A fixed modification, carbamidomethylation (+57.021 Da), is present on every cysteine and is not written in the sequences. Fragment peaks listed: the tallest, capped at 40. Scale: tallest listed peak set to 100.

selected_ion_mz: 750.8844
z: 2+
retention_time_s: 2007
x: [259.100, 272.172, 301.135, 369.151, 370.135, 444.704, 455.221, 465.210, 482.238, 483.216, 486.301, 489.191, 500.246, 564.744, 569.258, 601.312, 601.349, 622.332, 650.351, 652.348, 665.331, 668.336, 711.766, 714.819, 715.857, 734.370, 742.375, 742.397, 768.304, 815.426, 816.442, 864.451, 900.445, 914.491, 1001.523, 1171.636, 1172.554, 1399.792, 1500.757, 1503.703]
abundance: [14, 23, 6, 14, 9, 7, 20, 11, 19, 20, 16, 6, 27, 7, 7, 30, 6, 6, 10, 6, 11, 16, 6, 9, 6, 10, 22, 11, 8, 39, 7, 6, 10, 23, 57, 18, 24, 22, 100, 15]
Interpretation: SNGAGLSVDVDTIPR (prob. 99%)
Mods: none | Mass error: -2.5 ppm | Intensity explained: 65% | Cleavages seen: 9 of 14 | From protein: TonB-dependent outer membrane receptor ChvT (chvT, A0A0H3CCA6) | Protein positions: 132-146 | Organism: Caulobacter vibrioides | Neutral mass: 1499.754 Da | Termini: one end was not made by the enzyme | Residues whose order the peaks leave open: S1-N2, G5-L6, D9-V10, T12-I13, P14-R15
What each peak is: 259.100 b3+ | 272.172 y2+ | 369.151 b5-H2O+ | 370.135 b5-NH3+ | 482.238 b6-H2O+ | 483.216 b6-NH3+ | 486.301 y4+ | 500.246 b6+ | 569.258 b7-H2O+ | 650.351 y13++ | 668.336 b8-H2O+ | 742.375 prec-NH3++ | 815.426 y7+ | 900.445 b10+ | 914.491 y8+ | 1001.523 y9+ | 1171.636 y11+ | 1500.757 prec+

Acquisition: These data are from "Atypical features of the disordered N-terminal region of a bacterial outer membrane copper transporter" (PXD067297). Species sampled: Caulobacter vibrioides NA1000. For digestion, trypsin was used. Measured on timsTOF Pro.